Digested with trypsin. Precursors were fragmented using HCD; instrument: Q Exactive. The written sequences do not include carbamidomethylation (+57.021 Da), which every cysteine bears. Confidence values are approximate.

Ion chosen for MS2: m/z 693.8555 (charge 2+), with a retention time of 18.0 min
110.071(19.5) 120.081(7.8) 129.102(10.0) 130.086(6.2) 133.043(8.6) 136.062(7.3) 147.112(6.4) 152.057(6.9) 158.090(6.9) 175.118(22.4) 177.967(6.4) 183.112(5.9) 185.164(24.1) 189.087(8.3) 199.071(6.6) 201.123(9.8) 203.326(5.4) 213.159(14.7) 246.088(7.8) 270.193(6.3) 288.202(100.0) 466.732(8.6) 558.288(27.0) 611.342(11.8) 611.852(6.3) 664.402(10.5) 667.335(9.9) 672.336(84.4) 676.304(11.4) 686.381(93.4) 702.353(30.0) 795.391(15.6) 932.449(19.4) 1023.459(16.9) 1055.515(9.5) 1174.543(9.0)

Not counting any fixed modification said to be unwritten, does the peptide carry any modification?
No, none.

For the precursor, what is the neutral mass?
That works out to 1385.696 Da: (m/z − 1.00728) × 2.

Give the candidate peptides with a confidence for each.
LVNQHQTYDLR, probability 90%

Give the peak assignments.
110.071 is immonium H, 158.090 is y1-NH3, 175.118 is y1, 185.164 is a2, 213.159 is b2, 288.202 is y2, 466.732 is y7^2, 667.335 is y5, 702.353 is b6-H2O, 795.391 is y6, 932.449 is y7, 1174.543 is y9

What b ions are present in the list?
b2.